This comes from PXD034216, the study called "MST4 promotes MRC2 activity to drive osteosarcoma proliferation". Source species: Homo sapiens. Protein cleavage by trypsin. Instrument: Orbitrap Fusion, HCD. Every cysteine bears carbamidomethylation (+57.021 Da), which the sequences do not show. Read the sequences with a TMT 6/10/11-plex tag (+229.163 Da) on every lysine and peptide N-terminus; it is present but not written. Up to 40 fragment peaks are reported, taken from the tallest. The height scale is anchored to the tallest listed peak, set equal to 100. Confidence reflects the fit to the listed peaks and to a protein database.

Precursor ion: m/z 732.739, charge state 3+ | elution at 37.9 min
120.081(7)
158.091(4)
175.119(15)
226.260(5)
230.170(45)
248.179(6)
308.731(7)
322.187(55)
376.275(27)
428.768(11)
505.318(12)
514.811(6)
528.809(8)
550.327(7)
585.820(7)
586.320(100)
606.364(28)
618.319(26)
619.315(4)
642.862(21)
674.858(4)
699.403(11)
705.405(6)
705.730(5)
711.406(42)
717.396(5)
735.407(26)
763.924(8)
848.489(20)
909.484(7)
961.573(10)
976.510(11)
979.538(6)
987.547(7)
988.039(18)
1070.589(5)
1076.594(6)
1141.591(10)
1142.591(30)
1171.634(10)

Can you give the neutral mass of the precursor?
A neutral mass of 2195.195 Da follows from (m/z − 1.00728) × 3.

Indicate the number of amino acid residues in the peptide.
13 amino acid residues.

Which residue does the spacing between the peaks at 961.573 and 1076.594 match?
It works out to 115.021, which fits aspartate (D) (residue mass 115.027).

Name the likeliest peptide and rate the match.
M(ox)KGEAEDILETEK (secure)

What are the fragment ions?
y1 +K: 376.275
y2 +E: 505.318
y3 +T: 606.364
y4 +E: 735.407
y5 +L: 848.489
y6 +I: 961.573
y7 +D: 1076.594
b7^2+: 618.319
b8^2+ +I: 674.858
y4-H2O: 717.396
b7-CH4SO: 1171.634
precursor-CH4SO^3+: 711.406
intact tag: 230.170

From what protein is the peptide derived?
Plasminogen receptor (KT) (PLGRKT, Q9HBL7), residues 106 to 118.